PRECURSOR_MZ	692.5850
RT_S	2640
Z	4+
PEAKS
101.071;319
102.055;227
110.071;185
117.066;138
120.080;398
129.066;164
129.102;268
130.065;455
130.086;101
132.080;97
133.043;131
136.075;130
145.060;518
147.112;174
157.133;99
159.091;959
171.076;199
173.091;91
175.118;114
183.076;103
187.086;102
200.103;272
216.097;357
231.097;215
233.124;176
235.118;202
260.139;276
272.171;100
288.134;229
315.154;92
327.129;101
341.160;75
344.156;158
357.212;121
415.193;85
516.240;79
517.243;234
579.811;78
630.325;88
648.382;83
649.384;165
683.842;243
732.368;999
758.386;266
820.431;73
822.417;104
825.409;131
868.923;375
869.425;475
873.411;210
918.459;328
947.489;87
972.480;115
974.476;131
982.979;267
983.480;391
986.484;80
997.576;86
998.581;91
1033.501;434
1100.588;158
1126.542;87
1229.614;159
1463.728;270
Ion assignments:
  147.11 y1 +K
  357.21 y3 +LD[Dehydrated]
  517.24 y4 +C[Carbamidomethyl]
  630.33 y5 +L
  758.39 y7 +GA
  873.41 y8 +D
  972.48 y9 +V
  1229.61 y11 +EK
  683.84 y12^2 +H
  1463.73 y13 +P
  732.37 y13^2
  825.41 y14^2 +W
  868.92 y15^2 +S
  918.46 y16^2 +V
  982.98 y17^2 +E
  1033.50 y18^2 +T
  1126.54 y19^2 +W
  145.06 b2 +SG
  216.10 b3 +A
  344.16 b4 +Q
  415.19 b5 +A
  516.24 b6 +T
  129.10 y1-H2O
  130.09 y1-NH3
  327.13 b4-NH3
  117.07 a2
  129.07 int(GA)
  173.09 int(AT)
  200.10 int(AQ)
  231.10 int(TE)
  235.12 int(PH)
  260.14 int(TW-CO)
  288.13 int(TW)
  101.07 imm(Q)
  102.06 imm(E)
  110.07 imm(H)
  133.04 imm(C(cam))
  159.09 imm(W)
  869.43 y15^2+i
  983.48 y17^2+i
Best hit: SGAQATWTEVSWPHEKVDGALC[Carbamidomethyl]LD[Dehydrated]K [0.90]
Mass error: +1.3 ppm | Intensity explained: 76% | Bond coverage: 20 of 24 | Species: Mus musculus | Order not shown by the fragments: S1-G2, E15-K16, G19-A20, L23-D24

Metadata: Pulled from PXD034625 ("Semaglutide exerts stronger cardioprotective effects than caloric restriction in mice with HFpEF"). The origin of the sample is Mus musculus. Sample conditions: material: blood plasma. Protease: trypsin. The spectra were recorded with HCD fragmentation.